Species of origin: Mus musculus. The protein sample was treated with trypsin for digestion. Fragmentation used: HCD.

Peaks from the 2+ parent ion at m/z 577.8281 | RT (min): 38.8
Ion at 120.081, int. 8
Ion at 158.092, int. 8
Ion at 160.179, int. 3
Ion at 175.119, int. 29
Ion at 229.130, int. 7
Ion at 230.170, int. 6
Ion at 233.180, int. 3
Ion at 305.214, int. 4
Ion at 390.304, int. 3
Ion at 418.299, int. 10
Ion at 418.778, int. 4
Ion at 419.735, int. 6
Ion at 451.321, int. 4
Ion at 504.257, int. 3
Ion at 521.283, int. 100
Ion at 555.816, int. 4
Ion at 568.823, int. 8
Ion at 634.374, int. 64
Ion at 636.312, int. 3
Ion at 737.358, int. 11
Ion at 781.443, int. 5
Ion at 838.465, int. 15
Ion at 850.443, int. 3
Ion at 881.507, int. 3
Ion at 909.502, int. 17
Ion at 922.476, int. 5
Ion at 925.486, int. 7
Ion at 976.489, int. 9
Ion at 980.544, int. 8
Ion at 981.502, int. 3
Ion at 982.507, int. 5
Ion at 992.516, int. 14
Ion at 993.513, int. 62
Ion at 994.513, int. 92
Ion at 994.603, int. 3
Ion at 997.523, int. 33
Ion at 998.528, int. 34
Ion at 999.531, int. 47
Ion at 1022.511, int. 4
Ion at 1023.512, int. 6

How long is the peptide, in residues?
Peptide length = 8 residues.

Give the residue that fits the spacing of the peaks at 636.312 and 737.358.
The observed gap, 101.046, agrees with the residue mass of threonine (T), 101.048.

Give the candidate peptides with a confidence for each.
(tmtpro)-LTDFGAAR [99%]

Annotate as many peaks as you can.
y1	175.12
y5	521.28
y6	636.31
y7	737.36
b1	418.30
b3	634.37
b4	781.44
b5	838.47
b6	909.50
b7	980.54
y1-NH3	158.09
y2-NH3	229.13
y5-NH3	504.26
a1	390.30
a6	881.51
p-H2O(2+)	568.82
imm(F)	120.08
whole tag	305.21

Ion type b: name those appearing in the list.
b1, b3, b4, b5, b6 and b7.

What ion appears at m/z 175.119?
Assignment for m/z 175.119: y1, i.e. the last residue (R), charge 1+.

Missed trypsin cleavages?
Missed cleavages: none.

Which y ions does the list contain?
y1, y5, y6 and y7.